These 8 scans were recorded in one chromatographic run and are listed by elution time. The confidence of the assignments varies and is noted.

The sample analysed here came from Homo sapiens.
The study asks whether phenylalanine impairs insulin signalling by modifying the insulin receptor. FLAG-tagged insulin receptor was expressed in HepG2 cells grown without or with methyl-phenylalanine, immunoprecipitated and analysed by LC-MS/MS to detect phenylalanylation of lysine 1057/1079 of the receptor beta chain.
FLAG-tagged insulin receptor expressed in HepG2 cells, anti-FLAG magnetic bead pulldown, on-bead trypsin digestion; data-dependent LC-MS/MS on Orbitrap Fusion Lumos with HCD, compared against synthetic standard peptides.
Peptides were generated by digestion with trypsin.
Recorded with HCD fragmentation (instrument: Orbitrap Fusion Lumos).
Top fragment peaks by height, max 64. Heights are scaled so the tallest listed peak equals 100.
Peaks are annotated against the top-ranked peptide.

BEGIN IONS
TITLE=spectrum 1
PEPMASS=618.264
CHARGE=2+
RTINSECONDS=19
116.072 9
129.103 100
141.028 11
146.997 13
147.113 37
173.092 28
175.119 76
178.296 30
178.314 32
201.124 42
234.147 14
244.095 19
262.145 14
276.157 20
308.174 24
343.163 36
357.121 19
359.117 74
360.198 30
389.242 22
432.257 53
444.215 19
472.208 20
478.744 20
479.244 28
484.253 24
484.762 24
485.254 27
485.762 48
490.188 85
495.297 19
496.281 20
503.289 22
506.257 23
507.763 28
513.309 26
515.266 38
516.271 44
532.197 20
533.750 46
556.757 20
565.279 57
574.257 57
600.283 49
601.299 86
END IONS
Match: unidentified

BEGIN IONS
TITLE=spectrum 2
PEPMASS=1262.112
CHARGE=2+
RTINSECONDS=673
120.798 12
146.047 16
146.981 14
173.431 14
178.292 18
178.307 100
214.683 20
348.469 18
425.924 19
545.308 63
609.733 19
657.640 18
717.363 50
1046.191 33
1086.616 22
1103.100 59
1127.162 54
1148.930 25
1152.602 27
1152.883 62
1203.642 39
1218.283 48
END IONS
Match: none found

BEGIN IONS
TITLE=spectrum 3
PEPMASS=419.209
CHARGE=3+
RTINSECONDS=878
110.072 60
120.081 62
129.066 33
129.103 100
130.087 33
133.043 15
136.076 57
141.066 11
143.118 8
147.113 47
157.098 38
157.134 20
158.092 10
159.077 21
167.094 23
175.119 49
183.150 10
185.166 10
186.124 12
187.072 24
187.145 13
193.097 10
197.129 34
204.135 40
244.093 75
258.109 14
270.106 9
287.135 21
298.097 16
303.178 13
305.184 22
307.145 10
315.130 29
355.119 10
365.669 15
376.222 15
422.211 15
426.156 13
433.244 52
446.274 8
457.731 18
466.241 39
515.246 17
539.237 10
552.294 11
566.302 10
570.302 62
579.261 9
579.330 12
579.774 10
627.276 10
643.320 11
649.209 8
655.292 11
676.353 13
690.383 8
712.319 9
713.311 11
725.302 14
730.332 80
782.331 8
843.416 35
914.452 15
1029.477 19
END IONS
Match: none found

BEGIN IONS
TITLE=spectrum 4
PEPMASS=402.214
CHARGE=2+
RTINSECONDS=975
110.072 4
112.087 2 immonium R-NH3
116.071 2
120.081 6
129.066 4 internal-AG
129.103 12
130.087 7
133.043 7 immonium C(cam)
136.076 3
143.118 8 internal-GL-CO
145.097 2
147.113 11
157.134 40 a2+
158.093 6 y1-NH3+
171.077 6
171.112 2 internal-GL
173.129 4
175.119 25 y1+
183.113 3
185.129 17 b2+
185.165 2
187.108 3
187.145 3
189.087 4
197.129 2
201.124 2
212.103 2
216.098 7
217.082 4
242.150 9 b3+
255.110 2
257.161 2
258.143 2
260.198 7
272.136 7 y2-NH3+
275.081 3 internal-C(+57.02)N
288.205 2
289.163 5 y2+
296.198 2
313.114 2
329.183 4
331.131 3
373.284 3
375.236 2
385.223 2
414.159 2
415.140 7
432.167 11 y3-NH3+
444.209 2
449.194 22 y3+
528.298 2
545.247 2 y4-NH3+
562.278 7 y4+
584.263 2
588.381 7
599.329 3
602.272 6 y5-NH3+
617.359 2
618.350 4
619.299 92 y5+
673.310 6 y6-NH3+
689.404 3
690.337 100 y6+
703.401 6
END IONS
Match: IAGLC(+57.02)NR
Confidence in the match: strong
Other contenders: none

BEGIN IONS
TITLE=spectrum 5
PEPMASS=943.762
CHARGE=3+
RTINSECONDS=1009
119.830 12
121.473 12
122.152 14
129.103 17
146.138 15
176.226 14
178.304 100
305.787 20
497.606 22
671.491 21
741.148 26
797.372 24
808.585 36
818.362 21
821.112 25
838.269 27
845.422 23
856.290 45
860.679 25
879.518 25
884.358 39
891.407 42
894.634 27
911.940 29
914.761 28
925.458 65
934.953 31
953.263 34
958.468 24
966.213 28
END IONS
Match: unknown

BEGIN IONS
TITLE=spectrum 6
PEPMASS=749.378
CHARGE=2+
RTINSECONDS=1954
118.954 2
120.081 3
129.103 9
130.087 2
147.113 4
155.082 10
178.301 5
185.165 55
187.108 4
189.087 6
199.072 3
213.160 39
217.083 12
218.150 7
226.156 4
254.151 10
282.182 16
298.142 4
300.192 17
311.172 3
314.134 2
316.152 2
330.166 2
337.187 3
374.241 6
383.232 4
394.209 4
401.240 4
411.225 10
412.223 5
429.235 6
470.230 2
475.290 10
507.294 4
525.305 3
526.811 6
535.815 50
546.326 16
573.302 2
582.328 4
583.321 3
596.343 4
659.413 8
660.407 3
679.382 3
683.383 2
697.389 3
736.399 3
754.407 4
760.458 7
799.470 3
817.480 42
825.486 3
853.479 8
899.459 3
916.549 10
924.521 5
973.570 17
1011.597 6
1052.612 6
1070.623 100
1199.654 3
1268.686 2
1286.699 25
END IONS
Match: no confident match
A peptide near this m/z would explain some peaks: LVSEPGVGTIATGVAK/2 at m/z 749.93, with 147.11 [y1+], 213.16 [b2+], 218.15 [y2+], 300.19 [b3+], 374.24 [y4+], 429.24 [b4+], 475.29 [y5+], 546.33 [y6+], 659.41 [y7+], 760.46 [y8+], 817.48 [y9+], 916.55 [y10+], 973.57 [y11+], 1070.62 [y12+], 1286.70 [y14+]

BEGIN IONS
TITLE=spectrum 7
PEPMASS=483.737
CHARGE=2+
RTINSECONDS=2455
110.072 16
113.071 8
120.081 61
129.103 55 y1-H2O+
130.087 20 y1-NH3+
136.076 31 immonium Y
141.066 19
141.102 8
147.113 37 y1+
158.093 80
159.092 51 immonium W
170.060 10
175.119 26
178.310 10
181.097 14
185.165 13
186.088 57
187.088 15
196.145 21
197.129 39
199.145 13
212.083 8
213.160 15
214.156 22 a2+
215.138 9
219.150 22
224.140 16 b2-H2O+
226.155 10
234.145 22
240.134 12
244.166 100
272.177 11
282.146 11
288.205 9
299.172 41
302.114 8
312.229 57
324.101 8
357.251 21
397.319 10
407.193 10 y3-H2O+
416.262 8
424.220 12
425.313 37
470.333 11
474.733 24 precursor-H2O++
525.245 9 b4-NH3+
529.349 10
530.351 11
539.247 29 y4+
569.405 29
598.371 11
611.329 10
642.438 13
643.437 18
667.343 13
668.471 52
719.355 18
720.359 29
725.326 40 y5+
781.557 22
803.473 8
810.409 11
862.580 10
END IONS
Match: QIWNDYK
Confidence in the match: moderate
Other contenders: none
Another precursor seems to contribute: NAIVVLIPK/2 at m/z 483.82, with 186.09 [b2+], 244.17 [y2+], 299.17 [b3+], 357.25 [y3+], 470.33 [y4+], 569.41 [y5+], 668.47 [y6+], 781.56 [y7+]

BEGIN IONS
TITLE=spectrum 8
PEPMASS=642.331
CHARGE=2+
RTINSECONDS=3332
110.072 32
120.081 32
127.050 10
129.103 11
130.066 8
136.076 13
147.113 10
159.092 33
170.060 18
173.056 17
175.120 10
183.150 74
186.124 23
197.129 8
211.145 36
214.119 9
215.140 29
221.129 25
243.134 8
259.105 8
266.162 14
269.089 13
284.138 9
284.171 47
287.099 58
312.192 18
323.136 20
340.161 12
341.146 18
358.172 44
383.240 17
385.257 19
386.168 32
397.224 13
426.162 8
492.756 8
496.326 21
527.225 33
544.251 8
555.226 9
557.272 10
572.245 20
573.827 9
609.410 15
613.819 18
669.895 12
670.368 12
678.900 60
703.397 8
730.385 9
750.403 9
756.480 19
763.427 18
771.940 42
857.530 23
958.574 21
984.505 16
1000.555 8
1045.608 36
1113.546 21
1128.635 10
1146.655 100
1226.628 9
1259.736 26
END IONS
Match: no peptide assigned